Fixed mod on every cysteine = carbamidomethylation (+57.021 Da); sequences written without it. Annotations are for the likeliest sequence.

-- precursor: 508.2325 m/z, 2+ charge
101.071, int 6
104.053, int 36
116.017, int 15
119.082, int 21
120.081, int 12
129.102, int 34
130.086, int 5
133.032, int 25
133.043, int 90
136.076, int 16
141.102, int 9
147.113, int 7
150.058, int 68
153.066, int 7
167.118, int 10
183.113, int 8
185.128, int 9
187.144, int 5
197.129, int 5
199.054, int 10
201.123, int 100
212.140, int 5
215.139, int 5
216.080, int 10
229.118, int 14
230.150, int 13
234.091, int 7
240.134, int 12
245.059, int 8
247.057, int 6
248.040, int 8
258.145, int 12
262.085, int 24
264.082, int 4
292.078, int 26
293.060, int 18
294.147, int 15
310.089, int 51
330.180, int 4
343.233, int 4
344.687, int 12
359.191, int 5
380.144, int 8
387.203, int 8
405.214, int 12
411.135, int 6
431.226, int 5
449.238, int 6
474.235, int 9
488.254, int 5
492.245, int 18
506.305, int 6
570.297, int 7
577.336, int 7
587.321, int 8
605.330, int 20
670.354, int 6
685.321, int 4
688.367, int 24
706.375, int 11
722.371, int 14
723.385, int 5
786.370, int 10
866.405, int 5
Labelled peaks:
y1 150.06
y2 310.09
y3 411.14
b2 258.15
b3 405.21
b4 492.25
b5 605.33
b6 706.38
b7 866.41
y2-H2O 292.08
b2-H2O 240.13
b3-H2O 387.20
b4-H2O 474.24
b5-H2O 587.32
b6-H2O 688.37
b6-H2O++ 344.69
a2 230.15
a5 577.34
internal FSLT 449.24
imm M 104.05
imm F 120.08
imm C(cam) 133.04
Top candidate: KEFSLTCM
Chance of being right: 0.99
PTMs: only the fixed ones; Mass error: -1.0 ppm; Bonds covered: 6 of 7; Observed mass: 1014.450 Da; Cleavage: one end was not made by the enzyme

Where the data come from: Proteins were proteolysed with trypsin. Instrument and fragmentation method: Q Exactive HF, HCD.